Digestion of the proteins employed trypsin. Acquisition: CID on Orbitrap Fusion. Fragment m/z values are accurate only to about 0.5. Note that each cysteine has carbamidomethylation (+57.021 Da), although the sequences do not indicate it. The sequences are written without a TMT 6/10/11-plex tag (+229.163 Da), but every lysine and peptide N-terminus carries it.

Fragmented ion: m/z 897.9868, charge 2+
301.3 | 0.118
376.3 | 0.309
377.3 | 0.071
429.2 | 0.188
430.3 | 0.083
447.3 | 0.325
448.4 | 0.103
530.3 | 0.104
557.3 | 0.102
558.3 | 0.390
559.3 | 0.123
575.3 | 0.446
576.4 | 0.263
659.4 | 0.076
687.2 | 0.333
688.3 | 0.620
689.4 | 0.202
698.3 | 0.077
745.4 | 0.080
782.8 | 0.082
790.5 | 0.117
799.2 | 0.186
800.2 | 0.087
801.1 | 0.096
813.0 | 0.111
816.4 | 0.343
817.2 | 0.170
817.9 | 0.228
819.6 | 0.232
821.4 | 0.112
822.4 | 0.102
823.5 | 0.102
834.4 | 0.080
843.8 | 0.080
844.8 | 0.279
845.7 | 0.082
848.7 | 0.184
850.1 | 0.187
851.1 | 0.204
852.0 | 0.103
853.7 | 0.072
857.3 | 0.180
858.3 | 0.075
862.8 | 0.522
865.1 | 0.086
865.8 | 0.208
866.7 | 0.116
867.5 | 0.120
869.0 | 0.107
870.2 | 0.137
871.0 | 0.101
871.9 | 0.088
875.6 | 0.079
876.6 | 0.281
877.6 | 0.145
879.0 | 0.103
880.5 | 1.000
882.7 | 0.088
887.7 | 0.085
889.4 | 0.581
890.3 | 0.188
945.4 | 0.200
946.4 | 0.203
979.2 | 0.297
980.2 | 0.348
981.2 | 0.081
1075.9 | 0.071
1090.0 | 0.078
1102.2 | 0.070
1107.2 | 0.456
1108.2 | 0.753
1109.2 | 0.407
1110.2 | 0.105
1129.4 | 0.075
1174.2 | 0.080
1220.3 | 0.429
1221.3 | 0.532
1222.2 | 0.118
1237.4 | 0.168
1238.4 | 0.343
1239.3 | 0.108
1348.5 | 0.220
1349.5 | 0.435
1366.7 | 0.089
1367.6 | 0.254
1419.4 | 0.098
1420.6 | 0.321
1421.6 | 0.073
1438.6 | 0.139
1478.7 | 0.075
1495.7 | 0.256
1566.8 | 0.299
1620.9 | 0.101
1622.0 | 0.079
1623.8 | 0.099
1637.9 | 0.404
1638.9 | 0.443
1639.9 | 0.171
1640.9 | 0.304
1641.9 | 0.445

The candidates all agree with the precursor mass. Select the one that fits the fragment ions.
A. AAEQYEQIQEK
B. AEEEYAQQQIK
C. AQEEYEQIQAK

C fits best. Counting the matched b and y ions gives 3 for A, 9 for B and 19 for C.

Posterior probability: 99%
Labelled peaks: 376.3 y1 | 447.3 y2 | 575.3 y3 | 688.3 y4 | 816.4 y5 | 945.4 y6 | 1108.2 y7 | 1237.4 y8 | 1366.7 y9 | 301.3 b1 | 558.3 b3 | 687.2 b4 | 850.1 b5 | 979.2 b6 | 1107.2 b7 | 1220.3 b8 | 1348.5 b9 | 1419.4 b10 | 557.3 y3-H2O | 530.3 a3 | 659.4 a4 | 429.2 b2 or y2-H2O | 377.3 y1+i | 448.4 y2+i | 559.3 b3+i | 689.4 y4+i | 817.2 y5+i | 1109.2 y7+i